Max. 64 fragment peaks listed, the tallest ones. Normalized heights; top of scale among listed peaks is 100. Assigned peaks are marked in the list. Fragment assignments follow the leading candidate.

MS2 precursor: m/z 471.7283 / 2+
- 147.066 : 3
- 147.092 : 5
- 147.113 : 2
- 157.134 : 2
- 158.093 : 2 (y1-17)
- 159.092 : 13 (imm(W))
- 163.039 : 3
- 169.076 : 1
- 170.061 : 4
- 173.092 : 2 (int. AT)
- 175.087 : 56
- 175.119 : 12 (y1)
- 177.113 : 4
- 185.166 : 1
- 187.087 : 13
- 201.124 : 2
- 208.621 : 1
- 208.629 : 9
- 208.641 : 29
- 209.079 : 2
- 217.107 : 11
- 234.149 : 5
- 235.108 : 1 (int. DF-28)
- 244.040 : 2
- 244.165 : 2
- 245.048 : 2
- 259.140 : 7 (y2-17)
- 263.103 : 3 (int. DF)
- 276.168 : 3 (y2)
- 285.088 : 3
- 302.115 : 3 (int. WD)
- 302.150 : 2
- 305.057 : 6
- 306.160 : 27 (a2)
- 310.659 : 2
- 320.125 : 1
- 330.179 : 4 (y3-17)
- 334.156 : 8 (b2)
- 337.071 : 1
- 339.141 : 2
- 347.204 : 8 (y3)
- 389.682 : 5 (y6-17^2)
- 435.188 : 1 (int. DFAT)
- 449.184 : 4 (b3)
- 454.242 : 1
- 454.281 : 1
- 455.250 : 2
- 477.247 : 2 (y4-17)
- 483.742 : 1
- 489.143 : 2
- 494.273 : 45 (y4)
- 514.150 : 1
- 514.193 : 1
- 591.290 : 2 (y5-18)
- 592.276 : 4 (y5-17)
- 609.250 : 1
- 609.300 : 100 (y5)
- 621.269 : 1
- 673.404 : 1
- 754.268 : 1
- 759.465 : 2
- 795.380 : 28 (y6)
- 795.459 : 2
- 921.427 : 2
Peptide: FWDFATR
Probability correct: 99%
Mods: none | Calculated mass: 941.4396 Da | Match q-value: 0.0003 | Specificity: one end was not made by the enzyme

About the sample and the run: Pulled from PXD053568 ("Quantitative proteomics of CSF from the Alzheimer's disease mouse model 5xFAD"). The material is from Mus musculus. Recorded for this sample: material: cerebrospinal fluid. Proteins were proteolysed with trypsin. MS/MS on Q Exactive HF, fragmentation by HCD.